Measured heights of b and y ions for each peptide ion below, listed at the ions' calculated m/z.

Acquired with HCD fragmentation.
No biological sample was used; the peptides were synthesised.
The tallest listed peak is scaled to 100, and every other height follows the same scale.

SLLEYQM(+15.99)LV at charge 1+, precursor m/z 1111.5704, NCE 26
314.207:18 [b3]
378.206:39 [y3]
443.250:43 [b4]
506.264:61 [y4]
606.313:34 [b5]
669.328:51 [y5]
734.372:70 [b6]
798.370:16 [y6]
881.407:100 [b7]
911.454:34 [y7]
994.491:67 [b8]

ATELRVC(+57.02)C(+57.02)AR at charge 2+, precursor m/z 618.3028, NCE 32
173.092:14 [b2]
175.119:35 [y1]
302.135:13 [b3]
406.187:6 [y3]
411.197:8 [y6(2+)]
467.739:100 [y7(2+)]
495.728:4 [b8(2+)]
566.217:22 [y4]
571.320:8 [b5]
665.286:32 [y5]
830.419:7 [b7]
990.450:8 [b8]
1061.487:13 [b9]

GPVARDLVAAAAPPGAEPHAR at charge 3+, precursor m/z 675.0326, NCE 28
155.081:1 [b2]
175.119:1 [y1]
246.156:1 [y2]
404.737:2 [b8(2+)]
417.714:13 [y8(2+)]
440.256:7 [b9(2+)]
466.241:100 [y9(2+)]
475.775:18 [b10(2+)]
480.268:5 [y4]
481.288:1 [b5]
501.759:2 [y10(2+)]
511.293:12 [b11(2+)]
546.812:1 [b12(2+)]
596.315:1 [b6]
608.315:1 [y13(2+)]
609.310:1 [y5]
680.347:1 [y6]
709.399:1 [b7]
737.369:4 [y7]
772.415:1 [b17(2+)]
808.468:3 [b8]
834.422:24 [y8]
879.505:5 [b9]
931.474:45 [y9]
950.542:6 [b10]
1002.512:3 [y10]
1021.579:7 [b11]
1073.549:2 [y11]
1092.616:42 [b12]

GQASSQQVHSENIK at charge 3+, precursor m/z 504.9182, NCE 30
147.113:17 [y1]
186.087:58 [b2]
257.124:9 [b3]
260.197:4 [y2]
344.156:6 [b4]
431.188:5 [b5]
541.783:9 [y9(2+)]
585.299:38 [y10(2+)]
590.314:19 [y5]
628.815:52 [y11(2+)]
664.334:100 [y12(2+)]
727.373:25 [y6]
826.442:14 [y7]
954.500:9 [y8]

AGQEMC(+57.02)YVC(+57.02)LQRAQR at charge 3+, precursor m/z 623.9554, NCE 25
129.066:9 [b2]
175.119:2 [y1]
257.124:15 [b3]
265.662:1 [y4(2+)]
329.691:1 [y5(2+)]
374.215:1 [y3]
386.167:11 [b4]
386.233:2 [y6(2+)]
466.248:11 [y7(2+)]
515.782:14 [y8(2+)]
517.208:4 [b5]
597.314:31 [y9(2+)]
677.329:77 [y10(2+)]
742.850:84 [y11(2+)]
807.371:100 [y12(2+)]
840.302:1 [b7]
871.400:10 [y13(2+)]
899.911:9 [y14(2+)]
931.489:1 [y7]
939.370:1 [b8]

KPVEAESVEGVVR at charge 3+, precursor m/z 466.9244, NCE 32
175.119:21 [y1]
187.132:1 [y3(2+)]
215.642:1 [y4(2+)]
226.155:2 [b2]
227.637:1 [b4(2+)]
263.155:1 [b5(2+)]
274.187:14 [y2]
280.164:1 [y5(2+)]
325.223:5 [b3]
327.676:1 [b6(2+)]
329.698:1 [y6(2+)]
371.193:3 [b7(2+)]
373.256:7 [y3]
430.277:85 [y4]
454.266:6 [b4]
485.248:1 [b9(2+)]
513.759:1 [b10(2+)]
525.303:13 [b5]
559.320:100 [y5]
563.293:1 [b11(2+)]
654.346:18 [b6]
658.388:8 [y6]
741.378:42 [b7]
745.420:8 [y7]
840.446:11 [b8]
874.463:1 [y8]
945.500:1 [y9]
969.489:1 [b9]
1026.510:1 [b10]
1074.543:1 [y10]
1125.579:1 [b11]

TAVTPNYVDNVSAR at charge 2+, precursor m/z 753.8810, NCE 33
173.092:37 [b2]
175.119:10 [y1]
246.156:5 [y2]
272.160:27 [b3]
333.188:8 [y3]
373.208:14 [b4]
546.299:17 [y5]
567.781:22 [y10(2+)]
618.304:7 [y11(2+)]
661.326:17 [y6]
760.395:21 [y7]
923.458:18 [y8]
1037.501:12 [y9]
1134.554:100 [y10]
1235.601:19 [y11]

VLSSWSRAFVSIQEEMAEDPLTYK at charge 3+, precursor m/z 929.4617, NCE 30
147.113:11 [y1]
213.160:24 [b2]
310.176:17 [y2]
411.224:22 [y3]
621.361:100 [y5]
736.388:20 [y6]
816.436:6 [b7]
887.473:6 [b8]
936.467:51 [y8]
1034.542:25 [b9]
1067.508:31 [y9]
1107.541:5 [y19(2+)]
1133.610:41 [b10]
1196.550:16 [y10]
1220.642:26 [b11]
1287.613:5 [y22(2+)]
1325.593:16 [y11]
1333.726:29 [b12]
1461.785:4 [b13]

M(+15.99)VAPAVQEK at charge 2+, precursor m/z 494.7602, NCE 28
147.113:3 [y1]
247.111:37 [b2]
276.155:2 [y2]
318.148:50 [b3]
336.190:9 [y6(2+)]
371.708:2 [y7(2+)]
404.214:6 [y3]
486.238:7 [b5]
503.282:5 [y4]
574.320:4 [y5]
585.307:1 [b6]
671.372:100 [y6]
713.365:1 [b7]
742.409:70 [y7]
841.478:6 [y8]

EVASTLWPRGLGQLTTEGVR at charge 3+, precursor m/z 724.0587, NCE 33
175.119:14 [y1]
229.118:33 [b2]
300.155:8 [b3]
331.209:16 [y3]
331.677:1 [y6(2+)]
387.187:2 [b4]
460.251:5 [y4]
537.301:1 [y10(2+)]
561.299:10 [y5]
601.319:1 [b6]
643.862:4 [y12(2+)]
662.347:19 [y6]
692.389:94 [y13(2+)]
775.431:9 [y7]
785.428:95 [y14(2+)]
787.398:1 [b7]
841.970:56 [y15(2+)]
892.494:42 [y16(2+)]
936.010:52 [y17(2+)]
960.511:6 [y9]
971.529:100 [y18(2+)]
1021.063:1 [y19(2+)]
1130.616:4 [y11]

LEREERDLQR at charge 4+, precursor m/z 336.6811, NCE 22
175.119:1 [y1]
200.121:1 [b3(2+)]
208.634:1 [y3(2+)]
243.134:1 [b2]
264.642:1 [b4(2+)]
303.178:1 [y2]
310.154:1 [b7(3+)]
344.198:1 [y5(2+)]
367.863:10 [y8(3+)]
390.535:1 [b9(3+)]
408.720:3 [y6(2+)]
410.878:100 [y9(3+)]
416.262:1 [y3]
464.728:1 [b7(2+)]
473.241:1 [y7(2+)]
521.270:1 [b8(2+)]
531.289:1 [y4]

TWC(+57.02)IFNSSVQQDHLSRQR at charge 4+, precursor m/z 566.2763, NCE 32
175.119:5 [y1]
288.134:33 [b2]
303.178:2 [y2]
330.201:3 [y5(2+)]
398.730:45 [y6(2+)]
422.894:3 [y10(3+)]
448.165:17 [b3]
456.244:7 [y7(2+)]
480.915:2 [y12(3+)]
520.273:21 [y8(2+)]
561.249:10 [b4]
584.302:71 [y9(2+)]
633.837:57 [y10(2+)]
677.353:55 [y11(2+)]
708.317:5 [b5]
720.869:63 [y12(2+)]
777.890:66 [y13(2+)]
796.454:14 [y6]
822.360:3 [b6]
851.424:100 [y14(2+)]
907.966:6 [y15(2+)]
987.982:3 [y16(2+)]